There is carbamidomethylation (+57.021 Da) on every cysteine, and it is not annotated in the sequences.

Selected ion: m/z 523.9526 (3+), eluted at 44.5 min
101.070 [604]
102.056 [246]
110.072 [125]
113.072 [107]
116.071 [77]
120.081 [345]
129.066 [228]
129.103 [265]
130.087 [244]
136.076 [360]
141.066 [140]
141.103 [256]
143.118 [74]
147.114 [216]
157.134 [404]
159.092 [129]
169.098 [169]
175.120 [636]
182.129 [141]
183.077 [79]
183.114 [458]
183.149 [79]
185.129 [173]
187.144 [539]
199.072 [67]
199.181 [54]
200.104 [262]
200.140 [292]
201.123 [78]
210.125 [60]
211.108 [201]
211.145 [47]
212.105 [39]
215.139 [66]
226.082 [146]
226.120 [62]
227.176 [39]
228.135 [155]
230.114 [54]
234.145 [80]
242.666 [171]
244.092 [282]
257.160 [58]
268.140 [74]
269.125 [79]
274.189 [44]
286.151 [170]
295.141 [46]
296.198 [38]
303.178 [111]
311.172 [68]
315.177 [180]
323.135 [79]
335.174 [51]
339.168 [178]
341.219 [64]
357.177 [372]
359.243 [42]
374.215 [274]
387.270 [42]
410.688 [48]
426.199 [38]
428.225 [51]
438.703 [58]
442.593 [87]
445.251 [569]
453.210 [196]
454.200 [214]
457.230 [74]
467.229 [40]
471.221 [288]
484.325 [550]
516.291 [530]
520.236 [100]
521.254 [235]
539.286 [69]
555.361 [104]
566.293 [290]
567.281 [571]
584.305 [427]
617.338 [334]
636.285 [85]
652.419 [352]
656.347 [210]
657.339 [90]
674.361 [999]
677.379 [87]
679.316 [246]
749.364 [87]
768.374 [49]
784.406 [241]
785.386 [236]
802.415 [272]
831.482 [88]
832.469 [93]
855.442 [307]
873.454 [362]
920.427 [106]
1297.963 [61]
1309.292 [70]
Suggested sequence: QVENLIAQGTAAAQR (firm)
Modified residues: none | Elemental formula: C65H112N22O23 | Calculated mass: 1568.8271 Da | Explained intensity: 56% | Order taken from the database: Q1-V2
Matched peaks: 175.120: y1 | 303.178: y2 | 374.215: y3 | 445.251: y4 | 516.291: y5 | 617.338: y6 | 674.361: y7 | 802.415: y8 | 873.454: y9 | 228.135: b2 | 357.177: b3 | 471.221: b4 | 584.305: b5 | 286.151: y2-NH3 | 428.225: y4-NH3 | 656.347: y7-H2O | 657.339: y7-NH3 | 784.406: y8-H2O | 785.386: y8-NH3 | 855.442: y9-H2O | 210.125: b2-H2O | 211.108: b2-NH3 | 339.168: b3-H2O | 453.210: b4-H2O | 566.293: b5-H2O | 567.281: b5-NH3 | 101.070: a1 | 200.140: a2 | 157.134: internal IA-CO | 185.129: internal IA | 199.181: internal LI-CO | 200.104: internal AQ | 212.105: internal GTA-H2O | 226.082: internal EN-H2O | 227.176: internal LI | 230.114: internal GTA | 244.092: internal EN | 341.219: internal NLI | 102.056: immonium E
Apparently also in the isolation window: GAGNLDWGMK, 2+, precursor 524.75. Ions: 129.066: b2 | 147.114: y1 | 335.174: y3 | 521.254: y4 | 636.285: y5 | 749.364: y6 | 920.427: y8

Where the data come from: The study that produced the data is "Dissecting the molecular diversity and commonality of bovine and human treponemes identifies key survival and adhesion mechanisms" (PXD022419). The sample: organism: Treponema sp. T19; material: cell pellet. The peptides result from digestion with trypsin. These spectra were measured on Q Exactive.